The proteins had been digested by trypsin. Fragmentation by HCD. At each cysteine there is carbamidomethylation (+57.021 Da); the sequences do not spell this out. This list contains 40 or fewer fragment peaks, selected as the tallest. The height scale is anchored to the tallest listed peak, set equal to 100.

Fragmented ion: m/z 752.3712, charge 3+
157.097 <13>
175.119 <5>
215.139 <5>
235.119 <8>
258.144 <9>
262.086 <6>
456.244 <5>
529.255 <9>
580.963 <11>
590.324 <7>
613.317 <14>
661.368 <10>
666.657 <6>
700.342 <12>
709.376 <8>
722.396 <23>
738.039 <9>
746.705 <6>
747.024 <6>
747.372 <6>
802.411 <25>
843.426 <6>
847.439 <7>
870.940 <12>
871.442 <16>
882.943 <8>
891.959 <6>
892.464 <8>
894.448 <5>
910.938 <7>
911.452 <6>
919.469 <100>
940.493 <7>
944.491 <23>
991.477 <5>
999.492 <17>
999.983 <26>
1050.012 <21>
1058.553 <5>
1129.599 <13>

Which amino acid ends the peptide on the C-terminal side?
R = arginine.

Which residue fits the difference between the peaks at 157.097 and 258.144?
Peak-to-peak difference 101.047; matches threonine (T), residue mass 101.048.

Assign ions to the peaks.
919.47 (y15++) | 802.41 (y13++) | 722.40 (y12++) | 944.49 (y8+) | 1050.01 (y17++) | 999.49 (y16++) | 871.44 (y14++ iso1) | 613.32 (y15+++) | 157.10 (b1+) | 870.94 (y14++) | 700.34 (y17+++) | 661.37 (y6+) | 258.14 (b2+) | 235.12 (PH internal) | 847.44 (y7+) | 590.32 (y5+) | 747.37 (PHCPRV internal) | 262.09 (TC internal) | 666.66 (y16+++) | 175.12 (y1+)

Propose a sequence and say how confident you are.
(+43.01)-ITCPHCPRVFPWASSLQR
ID confidence: 0.99